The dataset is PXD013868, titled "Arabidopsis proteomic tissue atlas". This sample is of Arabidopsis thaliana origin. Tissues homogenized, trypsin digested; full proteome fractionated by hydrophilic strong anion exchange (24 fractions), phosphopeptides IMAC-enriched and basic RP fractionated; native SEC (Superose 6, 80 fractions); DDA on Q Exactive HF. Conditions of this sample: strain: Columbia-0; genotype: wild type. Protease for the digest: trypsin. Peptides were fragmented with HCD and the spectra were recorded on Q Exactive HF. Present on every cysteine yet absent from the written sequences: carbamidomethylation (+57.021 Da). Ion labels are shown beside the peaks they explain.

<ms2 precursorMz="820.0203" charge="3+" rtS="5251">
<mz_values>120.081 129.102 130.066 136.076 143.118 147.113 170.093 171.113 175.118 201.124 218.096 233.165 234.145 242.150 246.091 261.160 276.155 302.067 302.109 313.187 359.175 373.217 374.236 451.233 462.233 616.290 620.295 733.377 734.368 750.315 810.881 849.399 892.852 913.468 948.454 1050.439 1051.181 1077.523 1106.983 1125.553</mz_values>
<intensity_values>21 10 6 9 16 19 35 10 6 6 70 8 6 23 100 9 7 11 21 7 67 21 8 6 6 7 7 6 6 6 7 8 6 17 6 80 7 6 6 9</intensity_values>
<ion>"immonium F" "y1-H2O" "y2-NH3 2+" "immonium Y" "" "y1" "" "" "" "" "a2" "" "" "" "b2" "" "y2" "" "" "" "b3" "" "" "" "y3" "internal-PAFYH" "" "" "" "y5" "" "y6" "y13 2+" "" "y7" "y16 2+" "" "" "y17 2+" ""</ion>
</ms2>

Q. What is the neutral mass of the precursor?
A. 2457.039 Da; that is (m/z − 1.00728) times 3.

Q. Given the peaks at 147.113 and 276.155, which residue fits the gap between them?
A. Observed 129.042, residue mass 129.043, matched to glutamate (E).

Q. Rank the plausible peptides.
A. NMIPAFYHCCSEVVCQWEK, confident, 99%